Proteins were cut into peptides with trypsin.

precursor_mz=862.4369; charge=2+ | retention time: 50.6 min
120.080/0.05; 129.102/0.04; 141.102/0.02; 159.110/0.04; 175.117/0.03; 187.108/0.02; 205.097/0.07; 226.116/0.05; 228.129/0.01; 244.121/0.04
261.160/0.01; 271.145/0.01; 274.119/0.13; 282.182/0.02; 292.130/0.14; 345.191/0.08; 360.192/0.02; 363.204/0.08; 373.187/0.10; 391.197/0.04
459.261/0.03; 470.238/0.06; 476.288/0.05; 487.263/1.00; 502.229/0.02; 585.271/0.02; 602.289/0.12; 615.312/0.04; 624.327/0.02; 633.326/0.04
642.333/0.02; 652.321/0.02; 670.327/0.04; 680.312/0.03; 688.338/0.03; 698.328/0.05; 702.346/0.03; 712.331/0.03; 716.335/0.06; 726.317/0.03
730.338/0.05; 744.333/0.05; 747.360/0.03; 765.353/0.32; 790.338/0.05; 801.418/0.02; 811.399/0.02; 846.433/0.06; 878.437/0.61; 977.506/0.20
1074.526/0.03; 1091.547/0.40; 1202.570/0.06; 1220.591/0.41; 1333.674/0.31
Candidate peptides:
- FGSVLENVIYDPNTR: 0.99
Monoisotopic mass: 1722.8577 Da
Share of listed intensity explained: 82%
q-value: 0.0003
Neutral mass: 1722.859 Da
Residues whose order the peaks leave open: F1-G2, P12-T14
Ion assignments:
120.08,F immonium
175.12,y1
187.11,internal SV
205.10,b2
274.12,b3-H2O
292.13,b3
363.20,a4
373.19,b4-H2O
391.20,b4
470.24,y4-NH3
487.26,y4
602.29,y5
615.31,b6-H2O
633.33,b6
730.34,b7-NH3
747.36,b7
765.35,y6
846.43,b8
878.44,y7
977.51,y8
1074.53,y9-NH3
1091.55,y9
1202.57,y10-H2O
1220.59,y10
1333.67,y11